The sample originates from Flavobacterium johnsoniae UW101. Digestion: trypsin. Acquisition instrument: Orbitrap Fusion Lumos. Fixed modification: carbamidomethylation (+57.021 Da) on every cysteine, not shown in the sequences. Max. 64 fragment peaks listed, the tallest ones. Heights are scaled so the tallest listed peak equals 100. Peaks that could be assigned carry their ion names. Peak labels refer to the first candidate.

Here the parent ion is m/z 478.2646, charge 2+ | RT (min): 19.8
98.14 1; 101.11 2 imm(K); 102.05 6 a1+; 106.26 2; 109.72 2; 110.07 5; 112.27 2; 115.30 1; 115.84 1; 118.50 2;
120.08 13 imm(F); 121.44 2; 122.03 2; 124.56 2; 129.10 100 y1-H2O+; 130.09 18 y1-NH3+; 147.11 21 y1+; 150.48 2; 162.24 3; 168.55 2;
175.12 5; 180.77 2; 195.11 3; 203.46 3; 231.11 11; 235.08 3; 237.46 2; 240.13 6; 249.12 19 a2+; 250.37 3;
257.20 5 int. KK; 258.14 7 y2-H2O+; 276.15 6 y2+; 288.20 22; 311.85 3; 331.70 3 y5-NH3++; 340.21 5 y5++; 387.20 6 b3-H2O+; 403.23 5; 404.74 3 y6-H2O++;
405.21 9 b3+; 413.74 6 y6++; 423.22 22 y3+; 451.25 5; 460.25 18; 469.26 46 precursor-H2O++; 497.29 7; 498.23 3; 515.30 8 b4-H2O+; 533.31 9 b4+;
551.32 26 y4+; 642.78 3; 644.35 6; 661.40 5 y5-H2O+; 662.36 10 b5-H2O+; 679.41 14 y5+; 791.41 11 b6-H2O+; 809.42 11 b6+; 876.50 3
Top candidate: EFKKFEK (confidence 0.99)
Mass error: -2.9 ppm
Share of listed intensity explained: 74%
Organism: Flavobacterium johnsoniae
Precursor neutral mass: 954.515 Da
Order not fixed by the main ion series: none